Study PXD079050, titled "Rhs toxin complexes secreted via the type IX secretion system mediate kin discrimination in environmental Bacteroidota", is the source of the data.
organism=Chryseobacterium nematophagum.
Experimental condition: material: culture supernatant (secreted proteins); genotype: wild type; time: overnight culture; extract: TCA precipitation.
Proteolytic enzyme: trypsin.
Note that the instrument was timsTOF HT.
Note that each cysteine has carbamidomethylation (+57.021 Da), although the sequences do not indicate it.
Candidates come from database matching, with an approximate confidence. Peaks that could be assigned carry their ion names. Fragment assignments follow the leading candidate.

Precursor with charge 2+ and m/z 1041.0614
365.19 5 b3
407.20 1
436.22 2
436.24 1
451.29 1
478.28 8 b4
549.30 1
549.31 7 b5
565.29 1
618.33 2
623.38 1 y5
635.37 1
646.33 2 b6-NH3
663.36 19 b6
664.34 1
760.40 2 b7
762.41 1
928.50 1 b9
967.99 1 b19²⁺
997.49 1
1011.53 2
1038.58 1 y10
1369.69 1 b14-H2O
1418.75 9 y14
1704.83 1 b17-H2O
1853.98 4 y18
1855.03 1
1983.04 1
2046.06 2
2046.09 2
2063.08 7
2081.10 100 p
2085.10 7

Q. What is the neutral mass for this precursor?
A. 2080.108 Da. Working: subtract the proton mass 1.00728 from the m/z, then multiply by 2.

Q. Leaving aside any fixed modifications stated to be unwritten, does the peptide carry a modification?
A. No, nothing to report.

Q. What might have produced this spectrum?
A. VQHIANPPADGSSIAYTLVK [99%]